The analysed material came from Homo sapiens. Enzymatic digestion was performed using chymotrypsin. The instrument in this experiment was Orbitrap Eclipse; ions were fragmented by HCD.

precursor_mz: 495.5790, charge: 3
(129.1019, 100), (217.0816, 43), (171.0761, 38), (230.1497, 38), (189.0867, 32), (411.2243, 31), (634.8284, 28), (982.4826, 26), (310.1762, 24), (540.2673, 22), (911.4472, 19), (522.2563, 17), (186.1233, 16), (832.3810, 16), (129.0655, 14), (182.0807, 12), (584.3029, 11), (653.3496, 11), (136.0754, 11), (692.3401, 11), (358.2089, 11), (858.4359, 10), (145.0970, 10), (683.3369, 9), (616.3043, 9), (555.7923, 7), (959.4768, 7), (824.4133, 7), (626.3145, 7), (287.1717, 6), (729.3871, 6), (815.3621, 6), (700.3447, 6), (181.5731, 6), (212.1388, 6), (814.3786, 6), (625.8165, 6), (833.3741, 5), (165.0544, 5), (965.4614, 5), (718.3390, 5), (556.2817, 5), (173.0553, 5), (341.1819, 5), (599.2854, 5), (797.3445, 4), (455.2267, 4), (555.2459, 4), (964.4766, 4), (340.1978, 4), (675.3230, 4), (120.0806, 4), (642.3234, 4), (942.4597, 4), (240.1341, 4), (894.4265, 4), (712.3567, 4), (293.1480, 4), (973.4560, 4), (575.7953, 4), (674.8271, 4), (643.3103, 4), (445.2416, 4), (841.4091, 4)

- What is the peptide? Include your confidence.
  TDTGKASGNLETKY - 99%

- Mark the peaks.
  b2 217.0816 | internal-TK 230.1497 | a2 189.0867 | y3 411.2243 | y12^2 634.8284 | y9 982.4826 | y2 310.1762 | y4 540.2673 | y8 911.4472 | y4-H2O 522.2563 | internal-GK 186.1233 | b9 832.3810 | y1 182.0807 | y11^2 584.3029 | y5 653.3496 | immonium Y 136.0754 | y13^2 692.3401 | internal-TGKA 358.2089 | y13-H2O^2 683.3369 | y10^2 555.7923 | y7 824.4133 | y12-NH3^2 626.3145 | internal-TGK 287.1717 | internal-TK-H2O 212.1388 | y12-H2O^2 625.8165 | y9-NH3 965.4614 | b8 718.3390 | y9-H2O 964.4766 | y8-NH3 894.4265 | y2-NH3 293.1480 | y11-NH3^2 575.7953 | b7-H2O 643.3103

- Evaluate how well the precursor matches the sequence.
  The computed m/z is 495.5791; the error is therefore -0.2 ppm.

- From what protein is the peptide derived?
  Non-selective voltage-gated ion channel VDAC3 (VDAC3, Q9Y277), residues 49 to 62.